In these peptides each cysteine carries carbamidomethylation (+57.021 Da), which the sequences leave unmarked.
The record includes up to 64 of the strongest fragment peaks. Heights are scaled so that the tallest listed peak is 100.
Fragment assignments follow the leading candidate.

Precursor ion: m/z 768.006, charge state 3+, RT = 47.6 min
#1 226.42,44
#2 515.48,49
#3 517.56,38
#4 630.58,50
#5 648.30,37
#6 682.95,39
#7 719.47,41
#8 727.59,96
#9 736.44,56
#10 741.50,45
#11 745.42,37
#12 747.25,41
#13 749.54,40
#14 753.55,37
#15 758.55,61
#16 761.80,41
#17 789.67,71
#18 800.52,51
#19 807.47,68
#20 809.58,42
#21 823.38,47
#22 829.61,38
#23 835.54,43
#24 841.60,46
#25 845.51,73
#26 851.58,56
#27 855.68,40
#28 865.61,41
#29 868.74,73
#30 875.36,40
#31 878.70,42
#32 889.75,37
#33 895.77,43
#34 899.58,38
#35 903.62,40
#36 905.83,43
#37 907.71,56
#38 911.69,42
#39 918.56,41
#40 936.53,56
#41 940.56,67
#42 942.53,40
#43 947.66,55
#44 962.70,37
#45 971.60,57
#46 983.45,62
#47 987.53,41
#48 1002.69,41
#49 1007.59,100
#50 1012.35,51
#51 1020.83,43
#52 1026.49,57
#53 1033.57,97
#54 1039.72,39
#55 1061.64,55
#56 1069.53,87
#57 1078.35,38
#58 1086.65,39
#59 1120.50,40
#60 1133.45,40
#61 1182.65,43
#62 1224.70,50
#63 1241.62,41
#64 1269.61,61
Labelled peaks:
736.44 → y6
807.47 → y7
936.53 → y8
940.56 → b8
1033.57 → y9
1069.53 → b9
1120.50 → y10
1182.65 → b10
1269.61 → b11
Likeliest peptide: AYTGREFDELSPEAQSDACR - good
Mods: only the fixed ones | Calculated mass: 2300.9968 Da | Bonds covered: 7 of 19 | Protein's organism: Pogona vitticeps | Neutral mass: 2300.996 Da

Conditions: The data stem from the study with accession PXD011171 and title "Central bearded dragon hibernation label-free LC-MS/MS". Sample from Pogona vitticeps. The study profiles transcriptome and proteome changes across the hibernation season in a reptile, the central bearded dragon. Brain, heart and skeletal muscle were taken from three male animals per time point; proteomics compared late hibernation with 2 months post-arousal using label-free quantification. Digestion: trypsin. Instrument of acquisition: Orbitrap Fusion Lumos. Fragment tolerance: 0.5 m/z.